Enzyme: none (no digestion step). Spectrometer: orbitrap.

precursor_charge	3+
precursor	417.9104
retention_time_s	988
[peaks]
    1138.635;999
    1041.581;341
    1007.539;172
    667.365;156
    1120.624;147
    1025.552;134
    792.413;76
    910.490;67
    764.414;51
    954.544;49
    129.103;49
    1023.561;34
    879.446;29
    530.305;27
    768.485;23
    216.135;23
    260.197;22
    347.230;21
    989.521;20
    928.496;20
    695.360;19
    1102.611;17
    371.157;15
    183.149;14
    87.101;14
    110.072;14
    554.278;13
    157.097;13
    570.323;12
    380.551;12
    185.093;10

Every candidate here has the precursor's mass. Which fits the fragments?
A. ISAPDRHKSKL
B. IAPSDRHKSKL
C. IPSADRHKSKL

C fits best.

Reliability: 85%
Alternatives: PSADRHKSKLI	15%
Peak identities, taking the likeliest candidate:
1138.635 → y10
1041.581 → y9
1120.624 → b10
954.544 → y8
768.485 → y6
216.135 → internal-KS
260.197 → y2
347.230 → y3
1102.611 → b10-H2O
371.157 → internal-PSAD
183.149 → a2
110.072 → Imm-H
157.097 → internal-PS-CO
185.093 → internal-PS